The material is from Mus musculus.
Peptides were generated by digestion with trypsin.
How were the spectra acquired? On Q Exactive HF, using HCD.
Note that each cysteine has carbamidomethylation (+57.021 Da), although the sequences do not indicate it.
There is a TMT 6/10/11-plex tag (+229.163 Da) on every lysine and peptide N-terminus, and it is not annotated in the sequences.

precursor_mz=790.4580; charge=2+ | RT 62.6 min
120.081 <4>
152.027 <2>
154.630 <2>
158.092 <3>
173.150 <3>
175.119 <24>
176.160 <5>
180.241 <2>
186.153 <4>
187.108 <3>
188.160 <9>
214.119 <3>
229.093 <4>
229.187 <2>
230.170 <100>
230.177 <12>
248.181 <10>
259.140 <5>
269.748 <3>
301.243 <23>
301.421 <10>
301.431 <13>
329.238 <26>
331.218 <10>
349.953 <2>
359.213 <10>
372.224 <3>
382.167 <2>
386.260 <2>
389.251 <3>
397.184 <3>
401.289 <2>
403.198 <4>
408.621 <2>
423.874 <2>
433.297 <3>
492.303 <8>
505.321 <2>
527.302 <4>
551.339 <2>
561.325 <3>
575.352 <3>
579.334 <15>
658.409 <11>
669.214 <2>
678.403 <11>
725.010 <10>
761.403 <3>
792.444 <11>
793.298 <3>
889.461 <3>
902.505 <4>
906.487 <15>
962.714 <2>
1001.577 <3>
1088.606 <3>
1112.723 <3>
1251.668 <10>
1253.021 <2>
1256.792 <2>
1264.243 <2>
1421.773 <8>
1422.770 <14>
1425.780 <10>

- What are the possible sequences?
  VYSVNNVSVITR [confident, 99%]

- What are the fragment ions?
  intact tag at 230.170 | b1 at 329.238 | y1 at 175.119 | a1 at 301.243 | b3 at 579.334 | b6 at 906.487 | b4 at 678.403 | b5 at 792.444 | y11 at 1251.668 | b2 at 492.303 | y2-NH3 at 259.140 | y8 at 902.505 | y5 at 575.352 | y10 at 1088.606 | y3 at 389.251 | y1-NH3 at 158.092 | b6-NH3 at 889.461 | y3-NH3 at 372.224 | b3-H2O at 561.325 | y9 at 1001.577 | a3 at 551.339

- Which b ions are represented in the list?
  b1, b2, b3, b4, b5 and b6.

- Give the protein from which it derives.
  Ankyrin repeat domain-containing protein 13A (Ankrd13a, Q80UP5), residues 268 to 279.